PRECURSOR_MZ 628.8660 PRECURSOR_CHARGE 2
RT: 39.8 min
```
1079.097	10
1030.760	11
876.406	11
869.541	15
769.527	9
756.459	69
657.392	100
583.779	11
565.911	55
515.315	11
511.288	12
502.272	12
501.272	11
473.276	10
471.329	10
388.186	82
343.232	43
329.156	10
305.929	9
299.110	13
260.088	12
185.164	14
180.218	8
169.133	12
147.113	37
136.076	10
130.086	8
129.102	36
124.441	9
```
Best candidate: [-17.0265]-QYLLVGEKPVK 0.99
Mods: cyclisation to pyroglutamate on the N-terminus; Elemental formula: C60H97N13O16; Monoisotopic mass: 1255.7176 Da; Intensity explained: 65%; Protein match: ABC-type transport system, oligopeptide-family solute-binding protein (appA, Q183A6); Location: 134-144; Taxon: Clostridioides difficile; Precursor neutral mass: 1255.717 Da
Peak assignments:
147.113 → y1
343.232 → y3
471.329 → y4
657.392 → y6
756.459 → y7
869.541 → y8
388.186 → b3
501.272 → b4
129.102 → y1-H2O
130.086 → y1-NH3
473.276 → a4
136.076 → immonium Y

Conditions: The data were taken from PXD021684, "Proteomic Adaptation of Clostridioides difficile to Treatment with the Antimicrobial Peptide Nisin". Sample source (organism): Clostridioides difficile 630. Recorded for this sample: strain: 630Δerm; genotype: wild type; material: cells; medium: brain heart infusion; treatment: none (control, before nisin); time: 0 min; extract: membrane fraction; method: Q Exactive, top10 DDA. The digesting enzyme was trypsin. Fragmented by HCD.